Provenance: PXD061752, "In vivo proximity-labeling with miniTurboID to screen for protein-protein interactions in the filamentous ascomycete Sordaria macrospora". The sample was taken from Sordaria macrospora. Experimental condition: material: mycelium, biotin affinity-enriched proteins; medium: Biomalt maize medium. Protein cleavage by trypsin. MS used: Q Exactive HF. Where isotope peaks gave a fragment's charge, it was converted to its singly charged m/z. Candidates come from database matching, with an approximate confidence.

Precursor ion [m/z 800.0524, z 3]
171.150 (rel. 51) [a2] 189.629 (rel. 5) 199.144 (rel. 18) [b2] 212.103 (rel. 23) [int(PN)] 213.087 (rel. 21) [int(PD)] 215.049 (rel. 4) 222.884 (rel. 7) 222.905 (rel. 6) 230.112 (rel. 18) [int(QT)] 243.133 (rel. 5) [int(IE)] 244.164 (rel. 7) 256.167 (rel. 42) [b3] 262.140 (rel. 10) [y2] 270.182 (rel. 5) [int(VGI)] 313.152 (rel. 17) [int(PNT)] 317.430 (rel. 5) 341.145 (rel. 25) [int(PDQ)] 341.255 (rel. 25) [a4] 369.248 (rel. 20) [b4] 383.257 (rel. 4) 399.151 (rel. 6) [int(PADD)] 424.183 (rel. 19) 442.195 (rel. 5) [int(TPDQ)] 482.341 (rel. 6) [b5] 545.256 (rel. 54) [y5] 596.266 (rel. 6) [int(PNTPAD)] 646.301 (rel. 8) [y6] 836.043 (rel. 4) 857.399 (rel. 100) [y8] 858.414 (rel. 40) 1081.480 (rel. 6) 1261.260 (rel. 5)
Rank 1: VVGIIEC(cam)DTPDQTLPNTPADDK 90%
Chemical formula: C101H164N26O39S
Monoisotopic mass: 2397.1370 Da
Precursor mass error: -0.7 ppm
Matched intensity: 80%
Cleavages seen: 8 of 21
Protein: Acetyl-CoA hydrolase (SMACR_09176, A0A8S8ZFY2)
Organism: Sordaria macrospora